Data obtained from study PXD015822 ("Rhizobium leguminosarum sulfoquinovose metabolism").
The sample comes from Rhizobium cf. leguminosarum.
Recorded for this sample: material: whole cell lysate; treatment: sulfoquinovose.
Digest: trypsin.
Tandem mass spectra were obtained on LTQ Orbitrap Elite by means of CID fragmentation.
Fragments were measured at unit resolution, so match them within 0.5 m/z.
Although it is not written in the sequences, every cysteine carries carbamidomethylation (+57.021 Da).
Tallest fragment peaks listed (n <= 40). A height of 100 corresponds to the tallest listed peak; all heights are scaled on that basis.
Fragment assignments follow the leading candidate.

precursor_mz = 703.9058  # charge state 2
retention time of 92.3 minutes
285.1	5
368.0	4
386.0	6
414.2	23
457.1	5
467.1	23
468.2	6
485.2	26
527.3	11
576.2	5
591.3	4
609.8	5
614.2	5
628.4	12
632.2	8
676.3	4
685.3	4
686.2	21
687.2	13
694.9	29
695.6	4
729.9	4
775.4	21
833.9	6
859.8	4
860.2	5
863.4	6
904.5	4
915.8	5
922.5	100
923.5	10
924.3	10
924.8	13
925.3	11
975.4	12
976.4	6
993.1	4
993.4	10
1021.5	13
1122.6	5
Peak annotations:
285.1  b3
368.0  b4-H2O
386.0  b4
414.2  y4
457.1  a5
467.1  b5-H2O
485.2  b5
527.3  y5
609.8  y11-H2O^2+
614.2  b6-H2O
628.4  y6
632.2  b6
694.9  p-H2O^2+
775.4  y7
863.4  b8-NH3
904.5  y8-H2O
922.5  y8
923.5  y8 isotope
975.4  b9-H2O
993.4  b9
1021.5  y9
1122.6  y10
Ranked matches:
1. VANTVFFTLPGLK, secure, 99%
Mods: none; Formula: C68H107N15O17; Monoisotopic mass: 1405.7969 Da; Mass error: +0.1 ppm; Share of listed intensity explained: 72%; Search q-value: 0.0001; Measured neutral mass: 1405.797 Da